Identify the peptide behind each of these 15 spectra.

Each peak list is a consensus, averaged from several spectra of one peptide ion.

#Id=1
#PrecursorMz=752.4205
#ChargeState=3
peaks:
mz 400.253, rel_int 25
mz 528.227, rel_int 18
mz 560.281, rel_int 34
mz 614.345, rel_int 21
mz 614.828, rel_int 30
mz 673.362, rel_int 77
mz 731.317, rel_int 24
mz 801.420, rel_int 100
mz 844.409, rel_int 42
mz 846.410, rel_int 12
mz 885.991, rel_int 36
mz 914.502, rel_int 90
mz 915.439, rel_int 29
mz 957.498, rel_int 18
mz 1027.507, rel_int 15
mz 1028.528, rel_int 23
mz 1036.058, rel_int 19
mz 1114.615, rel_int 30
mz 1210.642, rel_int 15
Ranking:
1. IAPTVDNGFLLSLLQLC[+57.0215]GPVK, 0.90
Modifications: carbamidomethylation on C17
Fragment ions: [(400.25, "y4"), (560.28, "y5"), (614.35, "y11++"), (673.36, "y6"), (801.42, "y7"), (914.50, "y8"), (915.44, "b9"), (1028.53, "b10"), (1036.06, "y19++"), (1114.62, "y10"), (1210.64, "b12-H2O")]

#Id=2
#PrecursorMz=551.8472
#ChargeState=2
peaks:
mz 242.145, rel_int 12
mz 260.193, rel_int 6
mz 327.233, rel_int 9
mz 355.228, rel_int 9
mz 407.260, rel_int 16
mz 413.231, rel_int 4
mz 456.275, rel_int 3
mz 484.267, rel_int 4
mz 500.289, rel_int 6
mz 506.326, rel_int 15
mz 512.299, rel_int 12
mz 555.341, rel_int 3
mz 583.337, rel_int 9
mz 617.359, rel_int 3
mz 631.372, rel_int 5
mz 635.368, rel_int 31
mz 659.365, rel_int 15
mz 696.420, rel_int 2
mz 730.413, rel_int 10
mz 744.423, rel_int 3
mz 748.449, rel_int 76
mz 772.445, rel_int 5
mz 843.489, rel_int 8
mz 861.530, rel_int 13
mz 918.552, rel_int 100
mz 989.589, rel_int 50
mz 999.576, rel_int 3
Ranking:
1. LAGLLEVFIK, 0.99
Modifications: none
Fragment ions: [(242.15, "b3"), (260.19, "y2"), (327.23, "a4"), (355.23, "b4"), (407.26, "y3"), (413.23, "int. GLLE"), (506.33, "y4"), (617.36, "y5-H2O"), (635.37, "y5"), (696.42, "b7"), (748.45, "y6"), (843.49, "b8"), (861.53, "y7"), (918.55, "y8"), (989.59, "y9")]

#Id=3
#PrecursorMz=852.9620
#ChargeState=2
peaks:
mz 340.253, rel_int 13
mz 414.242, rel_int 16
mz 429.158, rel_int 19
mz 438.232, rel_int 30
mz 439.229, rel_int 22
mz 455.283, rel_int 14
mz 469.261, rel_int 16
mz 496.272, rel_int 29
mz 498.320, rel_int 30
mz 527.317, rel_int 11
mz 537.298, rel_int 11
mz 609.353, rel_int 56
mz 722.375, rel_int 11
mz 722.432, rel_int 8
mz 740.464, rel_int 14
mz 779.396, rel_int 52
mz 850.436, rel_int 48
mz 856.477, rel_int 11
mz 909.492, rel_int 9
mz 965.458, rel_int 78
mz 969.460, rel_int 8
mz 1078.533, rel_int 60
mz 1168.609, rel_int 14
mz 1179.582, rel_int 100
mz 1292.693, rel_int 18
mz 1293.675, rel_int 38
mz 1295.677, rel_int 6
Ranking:
1. IADLLTLDAGNAVSGFK, 0.99
Modifications: none
Fragment ions: [(438.23, "y4"), (537.30, "y5"), (609.35, "b6-H2O"), (722.38, "y7"), (722.43, "b7-H2O"), (740.46, "b7"), (779.40, "y8"), (850.44, "y9"), (965.46, "y10"), (1078.53, "y11"), (1168.61, "b12"), (1179.58, "y12"), (1292.69, "y13")]

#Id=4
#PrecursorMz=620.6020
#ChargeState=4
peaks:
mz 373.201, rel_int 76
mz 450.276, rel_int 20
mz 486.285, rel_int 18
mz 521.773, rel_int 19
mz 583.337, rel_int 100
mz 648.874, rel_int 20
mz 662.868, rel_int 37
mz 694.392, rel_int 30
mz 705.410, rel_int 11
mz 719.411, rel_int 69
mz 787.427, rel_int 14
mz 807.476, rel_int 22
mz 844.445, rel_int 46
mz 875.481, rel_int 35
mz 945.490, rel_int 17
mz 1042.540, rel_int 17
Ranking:
1. KHLAPFLPSHPVIPTGGFPLPEK, 0.99
Modifications: none
Fragment ions: [(373.20, "y3"), (450.28, "b4"), (486.29, "y4"), (521.77, "y10++"), (583.34, "y5"), (662.87, "b12++"), (694.39, "b6"), (719.41, "b13++"), (787.43, "y7"), (807.48, "b7"), (844.45, "y8"), (875.48, "b17++"), (945.49, "y9"), (1042.54, "y10")]

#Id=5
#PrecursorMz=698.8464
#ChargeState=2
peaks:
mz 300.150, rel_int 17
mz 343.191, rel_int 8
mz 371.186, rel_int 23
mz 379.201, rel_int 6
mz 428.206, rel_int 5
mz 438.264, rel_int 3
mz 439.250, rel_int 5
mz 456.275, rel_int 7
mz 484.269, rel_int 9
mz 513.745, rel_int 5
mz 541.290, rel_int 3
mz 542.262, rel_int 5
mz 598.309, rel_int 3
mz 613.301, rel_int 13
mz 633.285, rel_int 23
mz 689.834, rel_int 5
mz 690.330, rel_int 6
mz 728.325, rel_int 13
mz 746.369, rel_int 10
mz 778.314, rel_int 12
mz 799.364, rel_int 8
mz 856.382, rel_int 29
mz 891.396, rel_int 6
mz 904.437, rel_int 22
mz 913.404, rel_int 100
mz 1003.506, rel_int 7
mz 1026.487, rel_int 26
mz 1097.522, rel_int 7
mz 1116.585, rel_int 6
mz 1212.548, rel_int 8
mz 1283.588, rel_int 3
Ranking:
1. LADALGGADAYGFR, 0.99
Modifications: none
Fragment ions: [(300.15, "b3"), (343.19, "a4"), (371.19, "b4"), (379.20, "y3"), (456.28, "a5"), (484.27, "b5"), (513.75, "y10++"), (541.29, "b6"), (542.26, "y4"), (598.31, "b7"), (613.30, "y5"), (633.29, "y13-H2O++"), (689.83, "precursor-H2O++"), (690.33, "precursor-NH3++"), (728.33, "y6"), (799.36, "y7"), (856.38, "y8"), (913.40, "y9"), (1026.49, "y10"), (1097.52, "y11"), (1212.55, "y12"), (1283.59, "y13")]

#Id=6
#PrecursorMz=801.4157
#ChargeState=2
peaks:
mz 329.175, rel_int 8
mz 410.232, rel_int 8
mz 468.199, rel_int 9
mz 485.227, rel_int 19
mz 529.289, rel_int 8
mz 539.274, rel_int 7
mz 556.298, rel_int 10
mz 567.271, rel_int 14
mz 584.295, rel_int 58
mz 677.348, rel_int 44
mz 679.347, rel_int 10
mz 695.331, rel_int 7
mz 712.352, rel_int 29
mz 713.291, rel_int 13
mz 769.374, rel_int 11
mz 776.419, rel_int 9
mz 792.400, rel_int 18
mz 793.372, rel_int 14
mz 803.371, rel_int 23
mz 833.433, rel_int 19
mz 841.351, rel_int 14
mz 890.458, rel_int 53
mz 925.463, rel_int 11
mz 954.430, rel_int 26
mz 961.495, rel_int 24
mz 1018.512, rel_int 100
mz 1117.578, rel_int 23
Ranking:
1. LGGEQVGAGGVSSSGIAR, 0.90
Modifications: none
Fragment ions: [(329.18, "int. SGIA"), (468.20, "b5-NH3"), (485.23, "b5"), (556.30, "a6"), (567.27, "b6-NH3"), (584.30, "b6"), (677.35, "y7"), (695.33, "b8-NH3"), (712.35, "b8"), (769.37, "b9"), (776.42, "y8"), (792.40, "precursor-H2O++"), (833.43, "y9"), (890.46, "y10"), (925.46, "b11"), (961.50, "y11"), (1018.51, "y12"), (1117.58, "y13")]

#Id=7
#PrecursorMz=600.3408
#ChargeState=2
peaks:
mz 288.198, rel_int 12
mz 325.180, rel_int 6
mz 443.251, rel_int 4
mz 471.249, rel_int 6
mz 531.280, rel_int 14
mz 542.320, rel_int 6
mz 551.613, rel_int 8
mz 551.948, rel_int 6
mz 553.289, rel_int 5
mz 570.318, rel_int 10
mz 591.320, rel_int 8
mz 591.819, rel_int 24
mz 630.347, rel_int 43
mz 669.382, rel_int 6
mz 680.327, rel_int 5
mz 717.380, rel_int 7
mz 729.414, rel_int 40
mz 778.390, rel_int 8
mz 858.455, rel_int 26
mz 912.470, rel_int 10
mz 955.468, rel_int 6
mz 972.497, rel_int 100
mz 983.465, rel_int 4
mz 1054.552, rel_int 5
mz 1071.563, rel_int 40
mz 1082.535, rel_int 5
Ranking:
1. KVNEVVNEIR, 0.99
Modifications: none
Fragment ions: [(288.20, "y2"), (325.18, "b3-NH3"), (443.25, "a4"), (471.25, "b4"), (531.28, "y4"), (542.32, "a5"), (553.29, "b5-NH3"), (570.32, "b5"), (591.32, "precursor-H2O++"), (591.82, "precursor-NH3++"), (630.35, "y5"), (669.38, "b6"), (729.41, "y6"), (858.46, "y7"), (912.47, "b8"), (955.47, "y8-NH3"), (972.50, "y8"), (1071.56, "y9")]

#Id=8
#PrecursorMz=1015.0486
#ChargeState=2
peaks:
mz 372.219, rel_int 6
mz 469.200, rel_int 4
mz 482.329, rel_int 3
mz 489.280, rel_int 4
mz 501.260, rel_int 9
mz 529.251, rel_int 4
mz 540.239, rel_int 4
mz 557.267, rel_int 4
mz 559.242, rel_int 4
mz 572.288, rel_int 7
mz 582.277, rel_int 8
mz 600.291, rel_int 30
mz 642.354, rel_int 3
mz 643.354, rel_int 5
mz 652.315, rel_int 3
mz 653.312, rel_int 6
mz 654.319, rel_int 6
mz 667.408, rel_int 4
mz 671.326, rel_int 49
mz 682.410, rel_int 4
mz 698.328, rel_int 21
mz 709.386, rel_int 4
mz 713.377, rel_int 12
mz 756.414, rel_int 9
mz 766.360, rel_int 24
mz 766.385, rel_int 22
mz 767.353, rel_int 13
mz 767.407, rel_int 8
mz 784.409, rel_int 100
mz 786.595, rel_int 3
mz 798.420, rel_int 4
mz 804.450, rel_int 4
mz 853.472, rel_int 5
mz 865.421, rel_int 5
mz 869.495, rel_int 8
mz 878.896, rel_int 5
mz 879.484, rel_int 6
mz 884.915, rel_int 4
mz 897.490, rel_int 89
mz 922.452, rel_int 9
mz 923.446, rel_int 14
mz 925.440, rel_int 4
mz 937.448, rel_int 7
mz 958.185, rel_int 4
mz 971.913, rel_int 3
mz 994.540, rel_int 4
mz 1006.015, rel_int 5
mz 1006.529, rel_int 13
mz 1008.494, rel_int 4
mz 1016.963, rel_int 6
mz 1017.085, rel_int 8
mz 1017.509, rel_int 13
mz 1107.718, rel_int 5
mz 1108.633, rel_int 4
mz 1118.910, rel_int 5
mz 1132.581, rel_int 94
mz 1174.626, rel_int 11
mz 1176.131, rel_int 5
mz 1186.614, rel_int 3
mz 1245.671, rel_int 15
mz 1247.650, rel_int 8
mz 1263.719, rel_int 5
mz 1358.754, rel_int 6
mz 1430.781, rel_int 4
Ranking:
1. IAGGTEAAIIPIGVGGFVAC[+57.0215]R, 0.99
Modifications: carbamidomethylation on C20
Fragment ions: [(501.26, "a6"), (529.25, "b6"), (572.29, "a7"), (582.28, "b7-H2O"), (600.29, "b7"), (652.32, "y5"), (653.31, "b8-H2O"), (671.33, "b8"), (756.41, "a9"), (766.36, "y7"), (766.39, "b9-H2O"), (767.35, "y7 iso1"), (784.41, "b9"), (865.42, "y8"), (869.50, "a10"), (879.48, "b10-H2O"), (897.49, "b10"), (922.45, "y9"), (994.54, "b11"), (1006.02, "precursor-H2O++"), (1006.53, "precursor-NH3++"), (1132.58, "y11"), (1245.67, "y12"), (1263.72, "b14"), (1358.75, "y13")]

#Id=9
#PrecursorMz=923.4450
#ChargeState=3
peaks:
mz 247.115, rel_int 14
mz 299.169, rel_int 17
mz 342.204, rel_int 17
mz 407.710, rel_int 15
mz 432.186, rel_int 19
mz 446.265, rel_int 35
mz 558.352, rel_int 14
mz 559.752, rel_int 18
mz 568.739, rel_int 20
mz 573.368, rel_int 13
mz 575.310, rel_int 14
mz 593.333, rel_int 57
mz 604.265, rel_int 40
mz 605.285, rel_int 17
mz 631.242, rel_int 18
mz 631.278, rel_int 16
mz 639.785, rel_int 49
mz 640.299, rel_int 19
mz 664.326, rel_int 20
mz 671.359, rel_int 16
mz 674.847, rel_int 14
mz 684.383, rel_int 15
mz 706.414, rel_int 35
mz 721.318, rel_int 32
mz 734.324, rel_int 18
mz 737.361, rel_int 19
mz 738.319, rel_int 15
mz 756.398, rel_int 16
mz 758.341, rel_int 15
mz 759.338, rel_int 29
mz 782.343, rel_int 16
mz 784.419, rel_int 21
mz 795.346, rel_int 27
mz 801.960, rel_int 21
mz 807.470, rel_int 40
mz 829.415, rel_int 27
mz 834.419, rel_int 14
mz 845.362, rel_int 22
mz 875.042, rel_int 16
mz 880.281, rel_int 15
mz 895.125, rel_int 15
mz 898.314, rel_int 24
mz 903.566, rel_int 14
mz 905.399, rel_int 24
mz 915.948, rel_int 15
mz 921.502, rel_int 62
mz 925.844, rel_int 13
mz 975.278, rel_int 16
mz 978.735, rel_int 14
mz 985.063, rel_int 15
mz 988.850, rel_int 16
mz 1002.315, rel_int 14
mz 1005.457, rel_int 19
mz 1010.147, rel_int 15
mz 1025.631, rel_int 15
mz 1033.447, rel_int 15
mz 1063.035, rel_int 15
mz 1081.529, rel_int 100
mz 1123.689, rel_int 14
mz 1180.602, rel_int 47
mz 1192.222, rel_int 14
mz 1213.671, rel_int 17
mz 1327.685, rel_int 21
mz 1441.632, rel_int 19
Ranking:
1. LC[+57.0215]GTSGTVSC[+57.0215]LAAYFVC[+57.0215]NTIFSAIR, 0.90
Modifications: carbamidomethylation on C2, carbamidomethylation on C10 and carbamidomethylation on C17
Fragment ions: [(342.20, "y3-NH3"), (432.19, "b4"), (446.27, "y4"), (593.33, "y5"), (664.33, "y11++"), (706.41, "y6"), (737.36, "y12-NH3++"), (758.34, "b8-H2O"), (807.47, "y7"), (845.36, "b9-H2O"), (921.50, "y8"), (1081.53, "y9"), (1180.60, "y10"), (1327.69, "y11"), (1441.63, "b14")]

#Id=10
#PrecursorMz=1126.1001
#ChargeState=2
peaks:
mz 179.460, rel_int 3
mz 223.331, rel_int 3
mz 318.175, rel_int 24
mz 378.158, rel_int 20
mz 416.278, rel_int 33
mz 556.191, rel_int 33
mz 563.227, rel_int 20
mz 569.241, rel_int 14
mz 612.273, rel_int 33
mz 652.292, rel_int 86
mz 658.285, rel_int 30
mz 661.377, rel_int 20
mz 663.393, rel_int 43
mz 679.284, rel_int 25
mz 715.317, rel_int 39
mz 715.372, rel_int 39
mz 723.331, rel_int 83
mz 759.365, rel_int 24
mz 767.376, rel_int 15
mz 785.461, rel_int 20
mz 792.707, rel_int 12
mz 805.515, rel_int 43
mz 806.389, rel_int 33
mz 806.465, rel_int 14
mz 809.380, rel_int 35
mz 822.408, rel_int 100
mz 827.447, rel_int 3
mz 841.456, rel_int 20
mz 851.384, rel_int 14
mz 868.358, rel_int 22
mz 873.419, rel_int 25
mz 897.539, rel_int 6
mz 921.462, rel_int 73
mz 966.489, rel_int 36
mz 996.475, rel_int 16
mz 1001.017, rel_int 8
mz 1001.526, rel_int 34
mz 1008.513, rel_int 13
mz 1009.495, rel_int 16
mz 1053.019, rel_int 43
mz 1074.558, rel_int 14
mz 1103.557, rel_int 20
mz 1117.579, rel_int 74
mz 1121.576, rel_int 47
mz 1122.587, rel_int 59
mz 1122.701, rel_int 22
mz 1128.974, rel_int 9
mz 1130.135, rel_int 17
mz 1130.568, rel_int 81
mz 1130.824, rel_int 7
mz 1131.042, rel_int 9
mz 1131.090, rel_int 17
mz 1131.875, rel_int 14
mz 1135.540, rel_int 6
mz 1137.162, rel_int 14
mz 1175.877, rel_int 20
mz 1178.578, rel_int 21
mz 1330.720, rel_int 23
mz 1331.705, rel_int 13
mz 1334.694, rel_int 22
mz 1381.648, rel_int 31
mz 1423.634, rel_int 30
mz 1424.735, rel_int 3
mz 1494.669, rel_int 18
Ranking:
1. HIQSDAAVVSIGPSLDSSAVVAK, 0.99
Modifications: none
Fragment ions: [(416.28, "y4"), (563.23, "b5-H2O"), (652.29, "b6"), (661.38, "y7"), (715.37, "y15++"), (723.33, "b7"), (759.37, "y8-NH3"), (822.41, "b8"), (827.45, "y18-NH3++"), (921.46, "b9"), (1001.02, "y21++"), (1008.51, "b10"), (1053.02, "b22++"), (1103.56, "b11-H2O"), (1117.58, "precursor-NH3++"), (1121.58, "b11"), (1122.59, "b11 iso1"), (1130.57, "y12"), (1178.58, "b12"), (1330.72, "y14"), (1331.71, "y14 iso1")]

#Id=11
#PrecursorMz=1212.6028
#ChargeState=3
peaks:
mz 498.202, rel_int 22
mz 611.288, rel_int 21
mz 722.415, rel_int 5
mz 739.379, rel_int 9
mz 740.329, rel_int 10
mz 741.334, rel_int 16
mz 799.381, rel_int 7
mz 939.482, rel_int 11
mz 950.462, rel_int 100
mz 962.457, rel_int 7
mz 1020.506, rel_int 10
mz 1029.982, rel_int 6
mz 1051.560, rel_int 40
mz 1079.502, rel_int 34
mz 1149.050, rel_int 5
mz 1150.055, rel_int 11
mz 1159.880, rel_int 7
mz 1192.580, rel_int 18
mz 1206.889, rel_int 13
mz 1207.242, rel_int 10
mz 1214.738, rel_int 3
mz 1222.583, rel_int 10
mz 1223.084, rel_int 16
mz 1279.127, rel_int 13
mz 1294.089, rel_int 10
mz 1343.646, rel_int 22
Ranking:
1. HLLTSGISEIPEEATFTNVEQFLEPLELC[+57.0215]YR, 0.90
Modifications: carbamidomethylation on C29
Fragment ions: [(498.20, "y3"), (611.29, "y4"), (722.42, "b7"), (740.33, "y5"), (950.46, "y7"), (962.46, "b18-NH3++"), (1020.51, "b19++"), (1051.56, "b10"), (1079.50, "y8"), (1149.05, "b21++"), (1192.58, "y9"), (1222.58, "b22++"), (1223.08, "b22++ iso1"), (1279.13, "b23++"), (1343.65, "b24++")]

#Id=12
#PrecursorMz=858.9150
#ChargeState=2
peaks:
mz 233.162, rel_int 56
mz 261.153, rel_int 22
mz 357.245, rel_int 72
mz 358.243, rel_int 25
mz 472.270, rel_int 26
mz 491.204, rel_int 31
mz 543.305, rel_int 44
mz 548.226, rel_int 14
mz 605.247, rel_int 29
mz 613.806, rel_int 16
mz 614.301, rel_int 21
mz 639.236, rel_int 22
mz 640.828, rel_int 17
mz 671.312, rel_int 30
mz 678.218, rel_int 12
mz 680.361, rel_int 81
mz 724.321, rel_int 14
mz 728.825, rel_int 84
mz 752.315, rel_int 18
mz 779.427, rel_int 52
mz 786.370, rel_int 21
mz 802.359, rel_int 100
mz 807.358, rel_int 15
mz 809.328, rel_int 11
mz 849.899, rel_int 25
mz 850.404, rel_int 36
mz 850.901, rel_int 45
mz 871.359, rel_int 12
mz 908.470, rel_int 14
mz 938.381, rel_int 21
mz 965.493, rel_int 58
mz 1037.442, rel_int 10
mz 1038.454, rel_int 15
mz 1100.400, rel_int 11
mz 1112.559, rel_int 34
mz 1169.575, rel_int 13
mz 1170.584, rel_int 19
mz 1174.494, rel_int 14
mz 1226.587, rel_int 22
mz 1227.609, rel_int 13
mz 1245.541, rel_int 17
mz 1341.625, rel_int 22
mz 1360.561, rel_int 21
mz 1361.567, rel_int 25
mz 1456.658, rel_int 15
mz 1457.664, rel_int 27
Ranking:
1. IFDDGGFGEVHADPIK, 0.99
Modifications: none
Fragment ions: [(233.16, "a2"), (261.15, "b2"), (357.25, "y3"), (358.24, "y3 iso1"), (472.27, "y4"), (491.20, "b4"), (543.31, "y5"), (548.23, "b5"), (605.25, "b6"), (613.81, "y12++"), (614.30, "y12++ iso1"), (671.31, "y13++"), (680.36, "y6"), (724.32, "a7"), (728.83, "y14++"), (752.32, "b7"), (779.43, "y7"), (802.36, "y15++"), (809.33, "b8"), (849.90, "precursor-H2O++"), (850.40, "precursor-H2O++ iso1"), (850.90, "precursor-H2O++ iso2"), (908.47, "y8"), (938.38, "b9"), (965.49, "y9"), (1037.44, "b10"), (1112.56, "y10"), (1169.58, "y11"), (1170.58, "y11 iso1"), (1174.49, "b11"), (1226.59, "y12"), (1227.61, "y12 iso1"), (1245.54, "b12"), (1341.63, "y13"), (1360.56, "b13"), (1361.57, "b13 iso1"), (1456.66, "y14")]

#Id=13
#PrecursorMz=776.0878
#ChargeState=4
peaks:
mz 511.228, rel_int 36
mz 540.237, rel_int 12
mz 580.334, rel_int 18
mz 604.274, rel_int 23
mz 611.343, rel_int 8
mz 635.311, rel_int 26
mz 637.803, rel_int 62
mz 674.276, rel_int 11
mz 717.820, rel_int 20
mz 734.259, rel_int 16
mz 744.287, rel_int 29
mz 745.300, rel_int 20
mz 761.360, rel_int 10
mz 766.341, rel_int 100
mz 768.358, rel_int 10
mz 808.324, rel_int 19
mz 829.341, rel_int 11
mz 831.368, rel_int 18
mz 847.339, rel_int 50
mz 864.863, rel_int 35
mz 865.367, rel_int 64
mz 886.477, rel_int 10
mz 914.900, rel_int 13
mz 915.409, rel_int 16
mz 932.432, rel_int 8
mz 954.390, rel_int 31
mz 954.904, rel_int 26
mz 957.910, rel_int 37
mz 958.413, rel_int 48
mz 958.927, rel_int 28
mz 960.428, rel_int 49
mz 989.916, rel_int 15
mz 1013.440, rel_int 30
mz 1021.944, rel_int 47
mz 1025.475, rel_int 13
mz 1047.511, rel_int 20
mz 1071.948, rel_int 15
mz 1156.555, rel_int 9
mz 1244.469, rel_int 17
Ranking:
1. IELSDC[+57.0215]EIYASC[+57.0215]EPC[+57.0215]PMC[+57.0215]FGAVHLSR, 0.90
Modifications: carbamidomethylation on C6, carbamidomethylation on C12, carbamidomethylation on C15 and carbamidomethylation on C18
Fragment ions: [(511.23, "y13+++"), (611.34, "y5"), (637.80, "y11++"), (717.82, "y12++"), (766.34, "y13++"), (829.34, "b7-H2O"), (847.34, "b7"), (886.48, "y8"), (932.43, "a8"), (954.39, "y16++"), (954.90, "y16++ iso1"), (960.43, "b8"), (989.92, "y17++")]

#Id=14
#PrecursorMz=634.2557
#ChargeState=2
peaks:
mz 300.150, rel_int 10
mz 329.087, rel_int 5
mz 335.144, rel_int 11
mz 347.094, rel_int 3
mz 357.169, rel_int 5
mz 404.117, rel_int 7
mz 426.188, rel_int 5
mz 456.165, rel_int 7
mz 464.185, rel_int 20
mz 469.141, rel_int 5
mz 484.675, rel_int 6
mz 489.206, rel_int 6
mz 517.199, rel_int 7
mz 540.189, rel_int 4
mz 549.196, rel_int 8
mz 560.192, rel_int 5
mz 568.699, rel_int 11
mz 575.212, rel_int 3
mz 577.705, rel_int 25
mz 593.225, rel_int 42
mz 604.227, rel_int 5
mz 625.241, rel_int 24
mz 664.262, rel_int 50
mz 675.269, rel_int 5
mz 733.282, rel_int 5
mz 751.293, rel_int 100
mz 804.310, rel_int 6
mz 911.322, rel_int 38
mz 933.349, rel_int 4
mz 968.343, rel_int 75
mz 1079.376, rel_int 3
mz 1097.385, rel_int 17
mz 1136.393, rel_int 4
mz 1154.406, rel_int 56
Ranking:
1. IGEGC[+57.0215]SAEEC[+57.0215]R, 0.99
Modifications: carbamidomethylation on C5 and carbamidomethylation on C10
Fragment ions: [(300.15, "b3"), (329.09, "int. EGC[+57.0215]-H2O"), (335.14, "y2"), (347.09, "int. EGC[+57.0215]"), (357.17, "b4"), (404.12, "int. GEGC[+57.0215]"), (456.17, "y7++"), (464.19, "y3"), (484.68, "y8++"), (489.21, "a5"), (517.20, "b5"), (540.19, "y9-H2O++"), (549.20, "y9++"), (568.70, "y10-H2O++"), (575.21, "y4-H2O"), (577.71, "y10++"), (593.23, "y4"), (604.23, "b6"), (625.24, "precursor-H2O++"), (664.26, "y5"), (675.27, "b7"), (733.28, "y6-H2O"), (751.29, "y6"), (804.31, "b8"), (911.32, "y7"), (933.35, "b9"), (968.34, "y8"), (1079.38, "y9-H2O"), (1097.39, "y9"), (1136.39, "y10-H2O"), (1154.41, "y10")]

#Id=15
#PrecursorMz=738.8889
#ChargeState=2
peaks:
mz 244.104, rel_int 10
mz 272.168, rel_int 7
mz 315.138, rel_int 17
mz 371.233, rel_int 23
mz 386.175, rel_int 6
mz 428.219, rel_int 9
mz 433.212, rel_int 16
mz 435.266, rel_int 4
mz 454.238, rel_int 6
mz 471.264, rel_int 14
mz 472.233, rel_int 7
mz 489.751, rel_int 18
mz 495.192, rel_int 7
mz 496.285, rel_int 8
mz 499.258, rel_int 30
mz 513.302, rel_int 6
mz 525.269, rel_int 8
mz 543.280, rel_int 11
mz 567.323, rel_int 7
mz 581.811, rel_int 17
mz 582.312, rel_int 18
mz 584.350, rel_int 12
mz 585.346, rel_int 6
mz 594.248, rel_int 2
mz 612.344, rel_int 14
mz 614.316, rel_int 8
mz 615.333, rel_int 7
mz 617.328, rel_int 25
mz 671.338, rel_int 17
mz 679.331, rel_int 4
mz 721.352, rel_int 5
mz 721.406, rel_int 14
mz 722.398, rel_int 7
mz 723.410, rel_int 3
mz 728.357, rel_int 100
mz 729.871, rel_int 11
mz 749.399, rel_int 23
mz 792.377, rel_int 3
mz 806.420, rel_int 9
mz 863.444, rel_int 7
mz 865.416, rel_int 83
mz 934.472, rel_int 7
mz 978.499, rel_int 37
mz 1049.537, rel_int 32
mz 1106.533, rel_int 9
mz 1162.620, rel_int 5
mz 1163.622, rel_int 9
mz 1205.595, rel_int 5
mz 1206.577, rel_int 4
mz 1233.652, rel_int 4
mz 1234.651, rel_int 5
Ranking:
1. GWALALHGGAGDVPR, 0.99
Modifications: none
Fragment ions: [(244.10, "b2"), (272.17, "y2"), (315.14, "b3"), (371.23, "y3"), (428.22, "b4"), (433.21, "y9++"), (435.27, "int. LALH"), (471.26, "a5"), (489.75, "y10++"), (499.26, "b5"), (525.27, "y11++"), (543.28, "y5"), (581.81, "y12++"), (582.31, "y12++ iso1"), (584.35, "a6"), (585.35, "a6 iso1"), (612.34, "b6"), (614.32, "y6"), (617.33, "y13++"), (671.34, "y7"), (721.41, "a7"), (722.40, "a7 iso1"), (723.41, "a7 iso2"), (728.36, "y8"), (729.87, "precursor-H2O++"), (749.40, "b7"), (806.42, "b8"), (863.44, "b9"), (865.42, "y9"), (934.47, "b10"), (978.50, "y10"), (1049.54, "y11"), (1106.53, "b12"), (1162.62, "y12"), (1205.60, "b13"), (1233.65, "y13"), (1234.65, "y13 iso1")]

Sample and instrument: The sample derives from Zea mays. Fragmented using CID.